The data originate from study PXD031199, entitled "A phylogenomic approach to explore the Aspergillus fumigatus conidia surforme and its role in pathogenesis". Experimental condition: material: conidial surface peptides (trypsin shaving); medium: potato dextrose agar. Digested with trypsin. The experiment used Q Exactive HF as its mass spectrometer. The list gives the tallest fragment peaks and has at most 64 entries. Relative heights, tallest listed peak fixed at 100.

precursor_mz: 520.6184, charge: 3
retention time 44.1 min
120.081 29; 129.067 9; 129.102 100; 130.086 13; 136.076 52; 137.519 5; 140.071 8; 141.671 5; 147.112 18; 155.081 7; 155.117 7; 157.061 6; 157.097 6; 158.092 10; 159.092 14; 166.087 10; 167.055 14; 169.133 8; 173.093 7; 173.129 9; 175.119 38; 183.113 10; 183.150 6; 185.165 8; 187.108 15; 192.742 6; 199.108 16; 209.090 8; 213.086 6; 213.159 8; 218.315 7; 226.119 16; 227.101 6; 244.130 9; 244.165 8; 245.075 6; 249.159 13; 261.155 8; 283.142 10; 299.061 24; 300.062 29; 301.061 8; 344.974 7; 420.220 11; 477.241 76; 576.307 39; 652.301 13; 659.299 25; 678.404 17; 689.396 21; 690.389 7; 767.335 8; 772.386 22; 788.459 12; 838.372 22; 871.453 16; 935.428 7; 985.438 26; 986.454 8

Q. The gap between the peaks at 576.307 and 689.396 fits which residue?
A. The residue mass of leucine or isoleucine (L/I) is 113.084, which matches the gap of 113.089.

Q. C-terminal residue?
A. It is arginine (R).

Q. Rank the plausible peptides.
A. KSDVNDIVLVGGSTR
Confidence in the match: 99%

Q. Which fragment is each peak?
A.
158.09  y1-NH3
166.09  b3^2+
175.12  y1
199.11  b2-NH3
420.22  y4
477.24  y5
576.31  y6
659.30  b6
689.40  y7
772.39  b7
788.46  y8
871.45  b8

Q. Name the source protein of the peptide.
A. Endoplasmic reticulum chaperone BiP (ALT_4418, A0AAN4PI41, Aspergillus lentulus), residues 372 to 386 (other genes whose proteins hold it: 2).

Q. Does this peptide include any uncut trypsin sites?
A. 1 left uncut: after K1.